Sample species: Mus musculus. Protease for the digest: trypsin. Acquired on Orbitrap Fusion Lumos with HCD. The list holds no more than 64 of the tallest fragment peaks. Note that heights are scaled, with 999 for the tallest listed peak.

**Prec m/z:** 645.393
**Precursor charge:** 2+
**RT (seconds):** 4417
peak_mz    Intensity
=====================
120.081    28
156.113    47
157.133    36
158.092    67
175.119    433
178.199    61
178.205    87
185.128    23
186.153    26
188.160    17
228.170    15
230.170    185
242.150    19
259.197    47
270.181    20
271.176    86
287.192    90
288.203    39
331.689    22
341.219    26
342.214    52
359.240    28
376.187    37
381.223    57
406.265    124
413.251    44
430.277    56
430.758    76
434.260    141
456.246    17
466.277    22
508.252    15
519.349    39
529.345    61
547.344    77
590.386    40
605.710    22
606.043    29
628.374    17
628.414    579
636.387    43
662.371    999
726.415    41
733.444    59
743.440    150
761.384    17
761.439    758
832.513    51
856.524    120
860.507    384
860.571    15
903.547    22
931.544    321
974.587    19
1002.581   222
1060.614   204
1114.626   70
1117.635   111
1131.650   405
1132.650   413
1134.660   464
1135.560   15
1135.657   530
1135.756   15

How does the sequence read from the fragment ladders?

The precursor ion at m/z 645.393 carries charge 2+, so its neutral mass is 1288.771 Da.

Reading from the C-terminal end, the y series starts at water plus a proton (19.018):
y1 175.119: +156.101 = R
y2 288.203: +113.084 = L/I
y3 359.240: +71.037 = A
y4 430.277: +71.037 = A
y5 529.345: +99.068 = V
y6 628.414: +99.069 = V
y7 743.440: +115.026 = D
y8 856.524: +113.084 = L/I
Delta (MH+ - last y): 433.25 = a gap that may be F + G, after taking off the terminal +229.16 (this step gives no order)

The b ions, taken from the N-terminus, build up from a proton (1.007):
b1 287.192: +286.185 = G with the terminal +229.16
b2 434.260: +147.068 = F
b3 547.344: +113.084 = L/I
b4 662.371: +115.027 = D
b5 761.439: +99.068 = V
b6 860.507: +99.068 = V
b7 931.544: +71.037 = A
b8 1002.581: +71.037 = A
From the last b ion up to MH+ less water: 269.19 = a gap that may be L/I + R (this step gives no order)

The peptide matched here is [TMT6plex]-GFLDVVAALR; its mass is calculated as 1288.771 Da. These steps cannot tell L from I.

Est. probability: 0.99
Ion assignments: 120.081 imm. F, 157.133 int. AL-CO, 158.092 y1-NH3, 175.119 y1, 185.128 int. AL, 230.170 intact tag, 242.150 int. VAA, 259.197 a1, 270.181 int. VVA, 271.176 y2-NH3, 287.192 b1, 288.203 y2, 341.219 int. VVAA, 342.214 y3-NH3, 359.240 y3, 376.187 int. FLD, 406.265 a2, 413.251 y4-NH3, 430.277 y4, 434.260 b2, 519.349 a3, 529.345 y5, 547.344 b3, 628.414 y6, 636.387 p-H2O++, 662.371 b4, 726.415 y7-NH3, 733.444 a5, 743.440 y7, 761.439 b5, 832.513 a6, 856.524 y8, 860.507 b6, 903.547 a7, 931.544 b7, 974.587 a8, 1002.581 b8